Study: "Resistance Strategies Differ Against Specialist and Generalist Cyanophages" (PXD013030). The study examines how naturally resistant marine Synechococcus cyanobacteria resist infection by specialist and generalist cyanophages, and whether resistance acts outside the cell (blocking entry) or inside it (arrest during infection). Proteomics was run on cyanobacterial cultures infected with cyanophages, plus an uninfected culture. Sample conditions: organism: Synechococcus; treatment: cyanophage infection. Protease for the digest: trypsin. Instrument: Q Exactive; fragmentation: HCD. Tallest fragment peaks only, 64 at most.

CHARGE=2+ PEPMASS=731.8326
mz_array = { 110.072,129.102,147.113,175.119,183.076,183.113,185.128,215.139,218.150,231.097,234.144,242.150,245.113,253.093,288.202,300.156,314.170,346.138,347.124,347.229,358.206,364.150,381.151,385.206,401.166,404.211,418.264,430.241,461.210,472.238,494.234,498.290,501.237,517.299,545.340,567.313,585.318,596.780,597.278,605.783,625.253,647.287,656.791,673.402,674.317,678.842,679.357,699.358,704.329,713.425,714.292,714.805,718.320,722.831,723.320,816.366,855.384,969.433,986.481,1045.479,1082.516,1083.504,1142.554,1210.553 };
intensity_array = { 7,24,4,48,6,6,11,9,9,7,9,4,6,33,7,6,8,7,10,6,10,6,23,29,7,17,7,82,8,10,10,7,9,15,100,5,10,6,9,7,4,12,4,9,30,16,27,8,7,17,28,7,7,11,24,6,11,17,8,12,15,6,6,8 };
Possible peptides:
#1 DHQLNHAWNGDR - 0.99
PTMs: none; Precursor error: +0.6 ppm; Bonds covered: 9 of 11; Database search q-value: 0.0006; Precursor neutral mass: 1461.651 Da
Marked peaks: 175.119 [y1], 253.093 [b2], 674.317 [y11 2+], 723.320 [precursor-NH3 2+], 381.151 [b3], 969.433 [y8], 1082.516 [y9], 647.287 [y5], 722.831 [precursor-H2O 2+], 855.384 [y7], 494.234 [b4], 597.278 [y10-NH3 2+], 1210.553 [y10], 461.210 [y4], 605.783 [y10 2+], 110.072 [imm. H], 718.320 [y6], 596.780 [y10-H2O 2+], 816.366 [b7]